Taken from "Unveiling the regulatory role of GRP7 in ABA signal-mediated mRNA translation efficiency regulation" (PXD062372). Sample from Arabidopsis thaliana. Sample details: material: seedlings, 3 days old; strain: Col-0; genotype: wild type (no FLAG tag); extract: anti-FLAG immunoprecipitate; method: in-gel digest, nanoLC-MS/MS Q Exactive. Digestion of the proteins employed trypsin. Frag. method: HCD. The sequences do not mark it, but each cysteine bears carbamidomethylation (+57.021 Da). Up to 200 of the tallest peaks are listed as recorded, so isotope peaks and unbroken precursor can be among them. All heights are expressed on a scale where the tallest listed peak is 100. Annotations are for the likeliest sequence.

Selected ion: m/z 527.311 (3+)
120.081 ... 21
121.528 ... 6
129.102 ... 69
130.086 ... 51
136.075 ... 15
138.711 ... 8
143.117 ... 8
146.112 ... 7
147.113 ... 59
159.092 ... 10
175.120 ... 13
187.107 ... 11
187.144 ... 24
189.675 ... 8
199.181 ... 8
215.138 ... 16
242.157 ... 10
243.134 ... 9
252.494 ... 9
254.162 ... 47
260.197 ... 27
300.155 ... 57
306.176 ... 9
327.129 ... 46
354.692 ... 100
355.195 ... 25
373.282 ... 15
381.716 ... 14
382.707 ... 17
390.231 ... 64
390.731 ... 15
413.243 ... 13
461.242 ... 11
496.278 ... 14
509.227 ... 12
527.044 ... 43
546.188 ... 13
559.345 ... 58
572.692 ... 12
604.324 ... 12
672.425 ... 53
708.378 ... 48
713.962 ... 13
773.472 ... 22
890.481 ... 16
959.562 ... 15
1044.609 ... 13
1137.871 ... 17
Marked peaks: 147.113 (y1); 260.197 (y2); 373.282 (y3); 187.144 (y3²⁺); 559.345 (y5); 672.425 (y6); 773.472 (y7); 254.162 (b2); 708.378 (b7); 354.692 (b7²⁺); 604.324 (b12²⁺); 129.102 (y1-H2O); 130.086 (y1-NH3); 890.481 (b9-H2O); 215.138 (TI internal); 243.134 (EL internal); 300.155 (IGE internal); 327.129 (PGGD internal); 413.243 (IGEL internal); 355.195 (b7²⁺ iso1)
Best candidate: RPKPGGDVTIGELLK
ID confidence: 99%
Other contenders: none found
Calculated monoisotopic mass: 1578.9093 Da | Matched intensity: 65% | Bonds covered: 8 of 14 | Measured neutral mass: 1578.911 Da